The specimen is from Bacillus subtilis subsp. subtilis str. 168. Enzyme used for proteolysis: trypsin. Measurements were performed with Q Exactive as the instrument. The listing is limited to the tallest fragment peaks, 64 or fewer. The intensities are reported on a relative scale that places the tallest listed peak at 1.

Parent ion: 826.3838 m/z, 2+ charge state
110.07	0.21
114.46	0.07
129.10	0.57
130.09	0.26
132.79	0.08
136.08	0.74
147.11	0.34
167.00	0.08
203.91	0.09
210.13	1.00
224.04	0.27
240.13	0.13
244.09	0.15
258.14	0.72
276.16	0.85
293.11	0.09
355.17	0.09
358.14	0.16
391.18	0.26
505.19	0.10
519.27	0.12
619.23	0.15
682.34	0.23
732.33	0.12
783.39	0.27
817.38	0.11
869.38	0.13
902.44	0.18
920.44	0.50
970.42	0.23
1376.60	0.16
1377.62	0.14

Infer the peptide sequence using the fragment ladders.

Precursor (2+) at m/z 826.3838: neutral mass 1650.753 Da.

We read the y series from the C-terminus, starting from water plus a proton (19.018):
y1 147.11: +128.09 = K
y2 276.16: +129.05 = E
y3 391.18: +115.02 = D
y4 519.27: +128.09 = K
y5 682.34: +163.07 = Y
y6 783.39: +101.05 = T
y7 920.44: +137.05 = H
Spacing between the final y ion and MH+: 731.32 = a gap, not read here

From a start of one proton (1.007), the b ions read from the N-terminal end:
b? 505.19: +504.18 = a gap, not read here
b? 619.23: +114.04 = N
b? 732.33: +113.10 = L/I
b? 869.38: +137.05 = H
b? 970.42: +101.04 = T
b? 1376.60: +406.18 = a gap, not read here
Interval from the last b ion to the full peptide (MH+ less H2O): 257.15 = tentatively E + K, or R + T, order unknown

That gives <504.18>NLHTYKDEK; these steps do not settle the rest. Leu and Ile weigh the same, so both are written L.

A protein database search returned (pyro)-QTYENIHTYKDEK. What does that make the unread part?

The gap of 504.18 is (pyro)-QTYE, calculated 504.186.
Peptide mass: 1650.753 Da (calculated).

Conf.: 99%
Peaks accounted for: 110.07 (immonium H), 129.10 (y1-H2O), 130.09 (y1-NH3), 136.08 (immonium Y), 147.11 (y1), 244.09 (internal EN), 258.14 (y2-H2O), 276.16 (y2), 293.11 (internal YE), 358.14 (b3-H2O), 391.18 (y3), 505.19 (b4), 519.27 (y4), 619.23 (b5), 682.34 (y5), 732.33 (b6), 783.39 (y6), 817.38 (precursor-H2O^2), 869.38 (b7), 902.44 (y7-H2O), 920.44 (y7), 970.42 (b8), 1376.60 (b11)